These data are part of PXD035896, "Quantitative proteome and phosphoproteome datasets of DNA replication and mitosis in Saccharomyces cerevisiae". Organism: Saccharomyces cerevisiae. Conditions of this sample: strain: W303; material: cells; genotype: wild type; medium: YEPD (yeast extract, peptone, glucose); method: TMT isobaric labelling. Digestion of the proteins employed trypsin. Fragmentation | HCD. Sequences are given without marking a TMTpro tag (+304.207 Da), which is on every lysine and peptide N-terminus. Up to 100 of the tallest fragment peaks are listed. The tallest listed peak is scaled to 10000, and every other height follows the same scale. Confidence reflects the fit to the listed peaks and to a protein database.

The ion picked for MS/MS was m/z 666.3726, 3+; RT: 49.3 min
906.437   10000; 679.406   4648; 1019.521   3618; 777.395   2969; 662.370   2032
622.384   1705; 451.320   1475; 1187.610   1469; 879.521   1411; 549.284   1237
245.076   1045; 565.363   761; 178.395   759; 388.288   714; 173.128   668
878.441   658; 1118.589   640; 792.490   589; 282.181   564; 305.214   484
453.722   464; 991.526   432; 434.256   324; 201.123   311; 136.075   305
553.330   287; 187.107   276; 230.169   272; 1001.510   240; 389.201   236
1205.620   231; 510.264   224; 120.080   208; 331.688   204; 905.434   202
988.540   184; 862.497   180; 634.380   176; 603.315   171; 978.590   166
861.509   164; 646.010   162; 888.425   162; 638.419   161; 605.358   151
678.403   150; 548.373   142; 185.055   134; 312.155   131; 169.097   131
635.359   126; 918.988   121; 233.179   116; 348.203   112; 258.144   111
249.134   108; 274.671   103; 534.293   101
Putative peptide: EDIDELVSLGGNK (prob. 99%)
Modified residues: only the fixed ones; Molecular formula: C74[13C]14H147N17[15N]4O30; Mass error: -0.7 ppm; Bond coverage: 12 of 12; Source protein: Protein GTS1 (GTS1, P40956); Position in protein: 83-95; Precursor neutral mass: 1996.096 Da; Order taken from the database: none
Interpreted peaks: internal VS-H2O = 169.10, internal SL-CO = 173.13, internal VS = 187.11, internal SL = 201.12, internal DE = 245.08, internal SLG = 258.14, y2-NH3++ = 274.67, tag ion = 305.21, b1 = 434.26, y1 = 451.32, b2 = 549.28, y2 = 565.36, y3-NH3 = 605.36, y3 = 622.38, b3 = 662.37, y4 = 679.41, b4 = 777.40, y5 = 792.49, y6-H2O = 861.51, y6-NH3 = 862.50, a5 = 878.44, y6 = 879.52, b5-H2O = 888.43, b5 = 906.44, y7 = 978.59, a6 = 991.53, b6-H2O = 1001.51, b6 = 1019.52, b7 = 1118.59, b8-H2O = 1187.61, b8 = 1205.62